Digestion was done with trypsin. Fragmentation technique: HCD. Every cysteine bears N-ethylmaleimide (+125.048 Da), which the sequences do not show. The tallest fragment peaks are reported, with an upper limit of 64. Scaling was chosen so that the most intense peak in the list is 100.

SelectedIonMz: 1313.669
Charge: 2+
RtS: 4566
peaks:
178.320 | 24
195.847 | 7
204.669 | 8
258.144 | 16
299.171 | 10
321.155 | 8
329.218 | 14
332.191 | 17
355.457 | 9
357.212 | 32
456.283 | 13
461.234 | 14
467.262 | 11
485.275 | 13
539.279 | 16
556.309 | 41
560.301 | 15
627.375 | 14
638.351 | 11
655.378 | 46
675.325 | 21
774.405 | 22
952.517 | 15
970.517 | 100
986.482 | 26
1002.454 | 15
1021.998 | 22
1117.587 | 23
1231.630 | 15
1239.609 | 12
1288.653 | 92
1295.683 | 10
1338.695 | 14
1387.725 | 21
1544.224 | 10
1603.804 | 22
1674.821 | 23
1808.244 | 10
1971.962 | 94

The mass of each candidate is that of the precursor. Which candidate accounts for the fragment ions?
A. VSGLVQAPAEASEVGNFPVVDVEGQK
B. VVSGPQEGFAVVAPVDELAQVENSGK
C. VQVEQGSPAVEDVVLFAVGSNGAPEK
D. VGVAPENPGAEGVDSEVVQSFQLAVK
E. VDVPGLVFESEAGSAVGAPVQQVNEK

Answer: A
Per candidate, the matched b and y ions number 21 for A, 2 for B, 1 for C, 0 for D and 0 for E.

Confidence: firm, 99%
Fragment annotation: 258.144 y2-NH3, 299.171 int(VQA), 329.218 a4, 332.191 y3, 357.212 b4, 456.283 b5, 461.234 y4, 560.301 y5, 638.351 b7-NH3, 655.378 b7, 675.325 y6, 774.405 y7, 952.517 b10, 970.517 y9, 986.482 y19^2+, 1021.998 y20^2+, 1117.587 y10, 1231.630 y11, 1239.609 b13, 1288.653 y12, 1338.695 b14, 1387.725 y13, 1603.804 y15, 1674.821 y16, 1971.962 y19